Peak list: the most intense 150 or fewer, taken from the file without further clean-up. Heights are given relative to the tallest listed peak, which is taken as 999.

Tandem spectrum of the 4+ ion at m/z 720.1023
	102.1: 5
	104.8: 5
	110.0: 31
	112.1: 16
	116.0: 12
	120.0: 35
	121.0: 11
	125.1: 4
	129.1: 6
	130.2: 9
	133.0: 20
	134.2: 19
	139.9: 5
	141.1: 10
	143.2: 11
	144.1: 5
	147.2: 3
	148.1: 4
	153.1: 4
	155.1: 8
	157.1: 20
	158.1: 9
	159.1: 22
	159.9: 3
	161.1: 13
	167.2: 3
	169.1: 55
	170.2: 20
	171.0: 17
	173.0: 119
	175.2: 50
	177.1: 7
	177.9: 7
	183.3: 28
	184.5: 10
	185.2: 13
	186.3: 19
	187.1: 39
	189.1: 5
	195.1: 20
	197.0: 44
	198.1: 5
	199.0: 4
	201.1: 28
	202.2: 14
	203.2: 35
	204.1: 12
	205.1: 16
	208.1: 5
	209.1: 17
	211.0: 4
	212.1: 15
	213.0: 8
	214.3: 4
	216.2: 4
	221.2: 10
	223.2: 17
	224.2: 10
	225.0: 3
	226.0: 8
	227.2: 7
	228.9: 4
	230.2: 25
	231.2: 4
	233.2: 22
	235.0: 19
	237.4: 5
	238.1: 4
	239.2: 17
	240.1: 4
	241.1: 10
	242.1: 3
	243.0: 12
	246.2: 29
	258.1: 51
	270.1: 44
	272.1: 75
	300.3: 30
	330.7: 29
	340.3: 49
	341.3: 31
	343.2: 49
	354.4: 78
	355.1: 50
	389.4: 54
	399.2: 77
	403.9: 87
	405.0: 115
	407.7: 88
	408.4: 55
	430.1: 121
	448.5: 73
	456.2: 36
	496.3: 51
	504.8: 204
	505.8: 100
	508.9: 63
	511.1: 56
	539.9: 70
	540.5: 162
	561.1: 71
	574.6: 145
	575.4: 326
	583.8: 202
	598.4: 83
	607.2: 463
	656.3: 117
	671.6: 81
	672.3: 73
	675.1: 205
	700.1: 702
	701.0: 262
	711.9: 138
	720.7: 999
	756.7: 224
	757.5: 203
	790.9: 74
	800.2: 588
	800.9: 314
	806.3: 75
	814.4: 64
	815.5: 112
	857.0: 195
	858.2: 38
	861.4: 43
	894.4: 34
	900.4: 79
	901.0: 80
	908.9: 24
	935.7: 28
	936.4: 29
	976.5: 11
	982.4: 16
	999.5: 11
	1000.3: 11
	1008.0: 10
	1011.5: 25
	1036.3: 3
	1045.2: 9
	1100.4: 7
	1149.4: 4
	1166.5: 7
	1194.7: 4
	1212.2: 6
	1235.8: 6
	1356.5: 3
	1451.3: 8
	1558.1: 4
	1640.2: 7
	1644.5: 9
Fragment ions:
700.1  y13++
800.2  y15++
607.2  y11++
756.7  y14++
504.8  b9++ or y14+++
583.8  b11++
540.5  b10++
407.7  y7++
403.9  b7++
598.4  y5-H2O
671.6  y12++
900.4  y17++
354.4  b6++
272.1  y2
806.3  b7
790.9  y15-H2O++
814.4  y7
508.9  y9++
258.1  b2-NH3
175.2  y1
110.0  imm. H
935.7  y18++
157.1  y1-H2O
133.0  a1
Sequence: C(cam)NTHGHVSDASISLGEPVSDVVSTRPR
Estimated confidence: very high
Modifications: carbamidomethylation on C1
Intensity explained: 39%
Bonds covered: 14 of 26
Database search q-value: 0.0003
Neutral mass: 2876.380 Da

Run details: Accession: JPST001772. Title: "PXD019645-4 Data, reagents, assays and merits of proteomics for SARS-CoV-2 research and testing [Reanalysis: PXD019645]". Cleavage enzyme: trypsin. The peptides were measured on Orbitrap Fusion Lumos. Low-resolution MS/MS; allow 0.5 m/z on fragment masses.